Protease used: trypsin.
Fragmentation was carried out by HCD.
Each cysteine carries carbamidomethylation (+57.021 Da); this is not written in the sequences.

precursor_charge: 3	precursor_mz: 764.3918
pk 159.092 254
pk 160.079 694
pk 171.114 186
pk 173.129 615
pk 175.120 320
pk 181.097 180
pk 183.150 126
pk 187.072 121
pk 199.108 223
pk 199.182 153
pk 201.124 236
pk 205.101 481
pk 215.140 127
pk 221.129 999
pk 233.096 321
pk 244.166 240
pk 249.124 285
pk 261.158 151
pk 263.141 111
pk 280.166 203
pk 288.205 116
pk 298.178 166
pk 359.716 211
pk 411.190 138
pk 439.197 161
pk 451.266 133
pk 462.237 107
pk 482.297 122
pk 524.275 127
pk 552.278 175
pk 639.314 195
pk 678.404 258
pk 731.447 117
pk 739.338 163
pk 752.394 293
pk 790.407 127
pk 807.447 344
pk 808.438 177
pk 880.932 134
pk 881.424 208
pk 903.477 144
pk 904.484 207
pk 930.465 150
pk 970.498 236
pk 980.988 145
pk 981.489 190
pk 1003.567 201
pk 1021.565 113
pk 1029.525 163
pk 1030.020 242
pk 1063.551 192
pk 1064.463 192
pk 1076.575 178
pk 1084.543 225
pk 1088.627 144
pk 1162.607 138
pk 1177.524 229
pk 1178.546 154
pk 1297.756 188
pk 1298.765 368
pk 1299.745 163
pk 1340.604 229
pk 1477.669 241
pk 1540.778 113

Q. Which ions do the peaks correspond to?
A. 173.129: a_2; 175.120: y_1; 201.124: b_2; 288.205: y_2; 439.197: internal-DSVH; 451.266: y_3; 639.314: b_6; 678.404: y_5; 752.394: b_7; 790.407: y_6-NH3; 807.447: y_6; 970.498: y_7; 1076.575: b_10; 1084.543: y_8

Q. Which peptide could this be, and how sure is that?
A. SIDSVHIPLNMNYENIYIR
Est. probability: 99%